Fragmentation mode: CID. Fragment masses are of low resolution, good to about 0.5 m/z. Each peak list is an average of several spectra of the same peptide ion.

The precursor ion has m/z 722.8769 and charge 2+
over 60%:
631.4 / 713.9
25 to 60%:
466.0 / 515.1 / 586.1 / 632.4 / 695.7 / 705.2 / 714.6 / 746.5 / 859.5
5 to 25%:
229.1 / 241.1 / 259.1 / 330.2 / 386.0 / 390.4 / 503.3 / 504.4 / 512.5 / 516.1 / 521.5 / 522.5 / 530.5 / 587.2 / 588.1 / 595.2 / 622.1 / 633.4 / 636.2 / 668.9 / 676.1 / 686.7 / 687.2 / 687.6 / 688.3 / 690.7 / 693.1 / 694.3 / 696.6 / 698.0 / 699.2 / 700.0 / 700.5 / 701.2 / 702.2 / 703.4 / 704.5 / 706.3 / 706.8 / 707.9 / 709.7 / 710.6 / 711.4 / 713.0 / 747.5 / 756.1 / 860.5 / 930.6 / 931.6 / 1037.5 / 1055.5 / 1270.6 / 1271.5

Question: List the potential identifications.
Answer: C(pyrocam)IEEAIDKLSKR
Certainty: secure
Next best: nothing close

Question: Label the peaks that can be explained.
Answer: 390.4: y3, 503.3: y4, 631.4: y5, 746.5: y6, 859.5: y7, 930.6: y8, 466.0: y8++, 530.5: y9++, 386.0: b3, 515.1: b4, 586.1: b5, 699.2: b6, 1055.5: b9, 1270.6: b11, 1037.5: b9-H2O, 229.1: a2, 713.9: p-H2O++, 504.4: y4 M+1, 516.1: b4 M+1, 587.2: b5 M+1, 632.4: y5 M+1, 747.5: y6 M+1, 860.5: y7 M+1, 931.6: y8 M+1, 1271.5: b11 M+1